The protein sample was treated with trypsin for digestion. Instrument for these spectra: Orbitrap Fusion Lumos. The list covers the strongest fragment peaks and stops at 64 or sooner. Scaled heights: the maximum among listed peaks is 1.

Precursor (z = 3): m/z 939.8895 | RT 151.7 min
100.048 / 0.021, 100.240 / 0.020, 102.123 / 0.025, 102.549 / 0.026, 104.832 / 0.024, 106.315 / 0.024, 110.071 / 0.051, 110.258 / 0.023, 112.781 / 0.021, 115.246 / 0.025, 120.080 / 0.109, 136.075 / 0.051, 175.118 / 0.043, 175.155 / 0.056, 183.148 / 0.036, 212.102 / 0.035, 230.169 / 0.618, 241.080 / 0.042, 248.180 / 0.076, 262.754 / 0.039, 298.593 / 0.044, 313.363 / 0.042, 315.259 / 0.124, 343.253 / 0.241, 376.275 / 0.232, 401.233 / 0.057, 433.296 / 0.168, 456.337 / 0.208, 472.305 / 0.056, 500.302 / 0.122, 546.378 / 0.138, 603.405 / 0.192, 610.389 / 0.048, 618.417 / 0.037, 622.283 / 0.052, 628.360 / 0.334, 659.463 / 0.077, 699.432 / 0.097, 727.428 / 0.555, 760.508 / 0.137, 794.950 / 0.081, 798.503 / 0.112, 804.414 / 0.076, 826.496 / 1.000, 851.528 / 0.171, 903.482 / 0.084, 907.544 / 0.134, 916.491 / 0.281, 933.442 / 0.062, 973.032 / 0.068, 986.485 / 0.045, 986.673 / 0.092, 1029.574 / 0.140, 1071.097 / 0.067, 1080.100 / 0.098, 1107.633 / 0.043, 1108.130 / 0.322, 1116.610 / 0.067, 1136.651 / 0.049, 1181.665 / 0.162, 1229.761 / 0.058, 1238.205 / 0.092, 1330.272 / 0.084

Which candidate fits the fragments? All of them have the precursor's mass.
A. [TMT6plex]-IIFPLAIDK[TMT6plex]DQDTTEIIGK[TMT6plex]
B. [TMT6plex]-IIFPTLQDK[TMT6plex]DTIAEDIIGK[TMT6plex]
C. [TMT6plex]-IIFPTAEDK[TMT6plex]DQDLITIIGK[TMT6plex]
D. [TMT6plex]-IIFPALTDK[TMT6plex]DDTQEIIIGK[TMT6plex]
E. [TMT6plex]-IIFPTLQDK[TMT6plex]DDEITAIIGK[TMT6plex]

[TMT6plex]-IIFPTAEDK[TMT6plex]DQDLITIIGK[TMT6plex] (C). b and y ions matched: 12 for A, 12 for B, 21 for C, 12 for D and 12 for E.

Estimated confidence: firm, 99%
Ion assignments: Imm-F (120.080), tag ion (230.169), a1 (315.259), b1 (343.253), y1 (376.275), y2 (433.296), b2 (456.337), y3 (546.378), b3 (603.405), y4 (659.463), y5 (760.508), b10^2 (794.950), y11^2 (851.528), b12^2 (916.491), b13^2 (973.032), y7 (986.673), b14^2 (1029.574), b15-H2O^2 (1071.097), b15^2 (1080.100), y16^2 (1108.130), b8 (1116.610), b16^2 (1136.651), y17^2 (1181.665), y9 (1229.761), y18^2 (1238.205)